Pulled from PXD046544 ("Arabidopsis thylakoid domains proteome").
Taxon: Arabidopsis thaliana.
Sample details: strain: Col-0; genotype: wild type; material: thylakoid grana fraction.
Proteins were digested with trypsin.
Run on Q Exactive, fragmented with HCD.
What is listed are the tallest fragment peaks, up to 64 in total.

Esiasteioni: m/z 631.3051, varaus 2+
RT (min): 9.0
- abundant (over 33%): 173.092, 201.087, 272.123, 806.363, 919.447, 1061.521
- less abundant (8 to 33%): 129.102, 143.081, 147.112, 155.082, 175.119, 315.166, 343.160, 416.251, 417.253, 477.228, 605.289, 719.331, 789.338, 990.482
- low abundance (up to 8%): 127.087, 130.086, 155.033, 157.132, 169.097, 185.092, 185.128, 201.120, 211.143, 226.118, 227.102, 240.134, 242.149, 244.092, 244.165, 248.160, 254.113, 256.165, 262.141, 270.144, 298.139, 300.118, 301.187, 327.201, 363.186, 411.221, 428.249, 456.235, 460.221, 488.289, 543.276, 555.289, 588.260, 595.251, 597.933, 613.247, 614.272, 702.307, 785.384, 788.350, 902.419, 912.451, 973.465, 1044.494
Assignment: AEAALSNQNTDK (0.99)
Modifications: none; Theoretical neutral mass: 1260.5946 Da; Matched intensity: 76%; Bonds covered: 10 of 11; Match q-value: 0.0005; Protein match: ALBINO3-like protein 1, chloroplastic (ALB4, Q9FYL3); Protein positions: 420-431; Protein's organism: Arabidopsis thaliana; Neutral mass: 1260.596 Da
Explained peaks: y1-18 129.102 | y1-17 130.086 | int AA 143.081 | y1 147.112 | int AL-28 157.132 | a2 173.092 | int AL 185.128 | b2 201.087 | b3-18 254.113 | int AAL 256.165 | y2 262.141 | b3 272.123 | a4 315.166 | b4 343.160 | y3 363.186 | y4 477.228 | b6 543.276 | y5-17 588.260 | y5 605.289 | y6-17 702.307 | y6 719.331 | b8 785.384 | y7-18 788.350 | y7-17 789.338 | y7 806.363 | y8-17 902.419 | y8 919.447 | y9-17 973.465 | y9 990.482 | y10-17 1044.494 | y10 1061.521